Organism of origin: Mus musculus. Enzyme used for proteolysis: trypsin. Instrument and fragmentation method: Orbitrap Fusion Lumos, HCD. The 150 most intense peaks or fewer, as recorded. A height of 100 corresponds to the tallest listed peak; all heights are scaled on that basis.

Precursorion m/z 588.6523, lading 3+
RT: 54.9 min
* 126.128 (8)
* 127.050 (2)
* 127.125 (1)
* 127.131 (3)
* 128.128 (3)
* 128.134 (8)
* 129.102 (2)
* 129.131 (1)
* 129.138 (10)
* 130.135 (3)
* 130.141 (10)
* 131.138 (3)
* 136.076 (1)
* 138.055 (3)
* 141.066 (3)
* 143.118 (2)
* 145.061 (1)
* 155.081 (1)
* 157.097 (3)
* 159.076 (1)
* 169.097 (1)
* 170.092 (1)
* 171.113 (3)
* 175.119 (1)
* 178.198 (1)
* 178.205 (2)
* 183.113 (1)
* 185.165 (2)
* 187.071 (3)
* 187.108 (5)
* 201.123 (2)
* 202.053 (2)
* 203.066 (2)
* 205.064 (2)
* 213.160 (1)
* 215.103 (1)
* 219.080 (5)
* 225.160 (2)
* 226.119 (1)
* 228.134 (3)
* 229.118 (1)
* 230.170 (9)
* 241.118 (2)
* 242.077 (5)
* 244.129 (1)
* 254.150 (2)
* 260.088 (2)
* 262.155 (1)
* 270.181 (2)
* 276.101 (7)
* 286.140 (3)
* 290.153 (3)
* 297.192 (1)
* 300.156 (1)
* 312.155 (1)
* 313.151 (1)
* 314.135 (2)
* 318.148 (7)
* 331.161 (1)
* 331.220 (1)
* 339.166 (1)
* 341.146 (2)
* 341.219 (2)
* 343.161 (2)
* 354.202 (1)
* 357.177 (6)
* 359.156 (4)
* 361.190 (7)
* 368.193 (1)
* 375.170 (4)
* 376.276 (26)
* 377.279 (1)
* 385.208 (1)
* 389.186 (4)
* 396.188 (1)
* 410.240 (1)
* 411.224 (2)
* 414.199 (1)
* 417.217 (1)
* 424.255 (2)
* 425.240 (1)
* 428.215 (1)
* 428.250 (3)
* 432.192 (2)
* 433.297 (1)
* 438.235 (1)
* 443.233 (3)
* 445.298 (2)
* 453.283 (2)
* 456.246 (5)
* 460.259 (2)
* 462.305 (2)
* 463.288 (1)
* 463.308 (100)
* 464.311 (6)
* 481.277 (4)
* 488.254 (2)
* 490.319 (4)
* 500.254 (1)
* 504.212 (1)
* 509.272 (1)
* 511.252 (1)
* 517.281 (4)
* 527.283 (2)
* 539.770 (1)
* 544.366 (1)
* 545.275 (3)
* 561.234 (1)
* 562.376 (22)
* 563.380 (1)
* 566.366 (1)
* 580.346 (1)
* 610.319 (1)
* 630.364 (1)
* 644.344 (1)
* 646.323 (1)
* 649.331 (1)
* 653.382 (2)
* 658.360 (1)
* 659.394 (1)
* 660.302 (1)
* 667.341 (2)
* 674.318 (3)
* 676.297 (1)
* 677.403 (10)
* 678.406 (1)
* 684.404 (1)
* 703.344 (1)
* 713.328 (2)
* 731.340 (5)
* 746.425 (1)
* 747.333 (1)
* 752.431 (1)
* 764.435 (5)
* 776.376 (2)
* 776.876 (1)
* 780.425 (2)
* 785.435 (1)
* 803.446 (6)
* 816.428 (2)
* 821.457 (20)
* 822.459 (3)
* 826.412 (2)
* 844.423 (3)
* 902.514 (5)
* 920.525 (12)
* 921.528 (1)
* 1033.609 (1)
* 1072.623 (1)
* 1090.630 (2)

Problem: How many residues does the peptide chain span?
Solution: Peptide length = 16 residues.

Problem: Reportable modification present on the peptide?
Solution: Yes, namely oxidation on M7 and a TMT 6/10/11-plex tag on K16.

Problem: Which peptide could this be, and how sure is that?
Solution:
1. ADIGVAM[+15.9949]GIVGSDVSK[+229.1629] - 99%

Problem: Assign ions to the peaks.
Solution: {"463.31": "y2", "376.28": "y1", "562.38": "y3", "821.46": "y6", "920.53": "y7", "129.14": "tag reporter", "130.14": "tag reporter", "677.40": "y4", "230.17": "intact tag", "126.13": "tag reporter", "128.13": "tag reporter", "318.15": "int VAM[+15.9949]", "276.10": "int AM[+15.9949]G", "357.18": "b4", "803.45": "y6-H2O", "464.31": "y2 iso1", "187.11": "int VS", "242.08": "int GSD-H2O", "456.25": "b5", "764.44": "y5", "219.08": "int AM[+15.9949]", "731.34": "b8", "902.51": "y7-H2O", "359.16": "int VGSD", "375.17": "int GVAM[+15.9949]", "389.19": "int AM[+15.9949]GI", "128.13": "tag reporter", "157.10": "int GV", "844.42": "b9", "131.14": "tag reporter", "286.14": "int DIG", "228.13": "int GVA", "822.46": "y6 iso1", "187.07": "b2", "674.32": "b7", "428.25": "a5", "127.13": "tag reporter", "130.14": "tag reporter", "171.11": "int IG", "260.09": "int GSD", "270.18": "int IGV", "205.06": "int M[+15.9949]G", "527.28": "b6", "201.12": "int DI-CO", "780.43": "b9-CH4SO", "143.12": "int IG-CO", "185.17": "int IV-CO", "129.10": "int GV-CO", "1090.63": "y9", "713.33": "b8-H2O", "445.30": "y2-H2O", "816.43": "a9", "667.34": "b8-CH4SO", "203.07": "int SD", "127.05": "int GS-H2O", "826.41": "b9-H2O", "341.22": "int IGVA", "563.38": "y3 iso1", "610.32": "b7-CH4SO", "921.53": "y7 iso1", "127.13": "tag reporter", "159.08": "a2", "417.22": "int M[+15.9949]GIV", "509.27": "b6-H2O", "129.13": "tag reporter", "678.41": "y4 iso1", "339.17": "b4-H2O", "377.28": "y1 iso1", "746.43": "y5-H2O", "300.16": "b3", "544.37": "y3-H2O", "438.24": "b5-H2O", "226.12": "int VGS-H2O", "659.39": "y4-H2O", "703.34": "a8", "229.12": "int DI", "145.06": "int GS", "385.21": "int DIGV", "215.10": "int DV", "1072.62": "y9-H2O", "1033.61": "y8", "646.32": "a7", "244.13": "int VGS", "169.10": "int VS-H2O", "213.16": "int IV"}